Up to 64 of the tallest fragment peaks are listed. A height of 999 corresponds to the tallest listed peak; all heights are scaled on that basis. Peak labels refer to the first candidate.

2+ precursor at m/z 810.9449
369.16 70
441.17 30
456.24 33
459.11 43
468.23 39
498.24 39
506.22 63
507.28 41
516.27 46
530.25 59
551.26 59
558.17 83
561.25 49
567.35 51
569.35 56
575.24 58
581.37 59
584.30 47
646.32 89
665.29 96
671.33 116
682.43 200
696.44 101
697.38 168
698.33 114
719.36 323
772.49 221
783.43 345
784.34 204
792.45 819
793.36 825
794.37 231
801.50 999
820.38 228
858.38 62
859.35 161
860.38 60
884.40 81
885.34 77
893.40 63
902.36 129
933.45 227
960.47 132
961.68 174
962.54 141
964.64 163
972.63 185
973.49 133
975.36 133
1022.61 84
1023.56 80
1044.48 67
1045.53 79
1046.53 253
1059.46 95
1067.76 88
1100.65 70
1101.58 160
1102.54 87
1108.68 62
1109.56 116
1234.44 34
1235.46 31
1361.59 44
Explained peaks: {"y7": 719.36, "y10": 1046.53, "y8": 820.38, "y9": 933.45, "b8": 902.36, "b6-NH3": 671.33, "b5-NH3": 558.17, "b8-H2O": 884.40, "y5": 551.26, "b5": 575.24, "y13": 1361.59, "b4-NH3": 459.11}
Best candidate: QMTDVLLTPATDALK[Label:2H(4)]
Conf.: 0.90
Chemical formula: C70H117[2H]4N17O24S; Mass error: +0.6 ppm; Intensity explained: 18%; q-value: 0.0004; Species: Homo sapiens; Observed mass: 1619.875 Da

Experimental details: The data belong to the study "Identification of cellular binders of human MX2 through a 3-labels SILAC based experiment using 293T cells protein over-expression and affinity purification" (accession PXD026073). Species: Homo sapiens. Conditions of this sample: strain: 293T; material: cell lysate; extract: streptavidin affinity purification. The peptides result from digestion with trypsin. The measurements were made on LTQ Orbitrap Velos. The fragment scans are low resolution (about ±0.5 m/z).